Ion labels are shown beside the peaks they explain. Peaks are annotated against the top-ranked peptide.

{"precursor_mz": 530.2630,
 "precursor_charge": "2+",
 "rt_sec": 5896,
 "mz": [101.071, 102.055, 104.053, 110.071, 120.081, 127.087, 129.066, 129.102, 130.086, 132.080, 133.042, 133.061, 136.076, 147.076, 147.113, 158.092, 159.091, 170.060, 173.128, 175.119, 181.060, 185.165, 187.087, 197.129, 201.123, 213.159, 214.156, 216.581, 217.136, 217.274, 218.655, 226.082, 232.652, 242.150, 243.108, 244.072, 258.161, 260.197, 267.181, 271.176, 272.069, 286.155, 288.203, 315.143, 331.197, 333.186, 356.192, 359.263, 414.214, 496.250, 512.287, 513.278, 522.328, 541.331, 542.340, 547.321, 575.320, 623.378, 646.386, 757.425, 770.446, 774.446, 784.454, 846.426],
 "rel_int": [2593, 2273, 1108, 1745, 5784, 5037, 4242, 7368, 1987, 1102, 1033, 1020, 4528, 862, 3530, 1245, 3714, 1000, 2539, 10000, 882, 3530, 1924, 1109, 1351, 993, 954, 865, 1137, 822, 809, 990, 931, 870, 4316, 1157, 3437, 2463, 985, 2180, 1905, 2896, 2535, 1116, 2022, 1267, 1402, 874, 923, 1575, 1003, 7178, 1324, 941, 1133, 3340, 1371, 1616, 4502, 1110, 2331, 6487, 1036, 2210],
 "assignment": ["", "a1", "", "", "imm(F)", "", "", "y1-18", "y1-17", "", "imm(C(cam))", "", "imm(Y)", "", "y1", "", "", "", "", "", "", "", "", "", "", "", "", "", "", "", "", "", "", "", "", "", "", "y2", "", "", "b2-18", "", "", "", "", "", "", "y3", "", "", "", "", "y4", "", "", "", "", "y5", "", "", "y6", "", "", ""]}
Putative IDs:
#1 EC(cam)FTYVLK [0.99]
Mods: carbamidomethylation on C2
Calculated mass: 1058.5107 Da
Share of listed intensity explained: 25%
Bond coverage: 6 of 7
Protein match: Xaa-Pro aminopeptidase 1 (XPNPEP1, Q9NQW7)
Neutral mass: 1058.511 Da
Order not shown by the fragments: E1-C2

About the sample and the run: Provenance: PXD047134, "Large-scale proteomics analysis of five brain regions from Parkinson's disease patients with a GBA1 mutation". Organism of origin: Homo sapiens. Conditions of this sample: material: brain tissue; clinical group: idiopathic Parkinson's disease. Peptides were produced with trypsin as the protease. Which instrument and fragmentation? Q Exactive HF and HCD.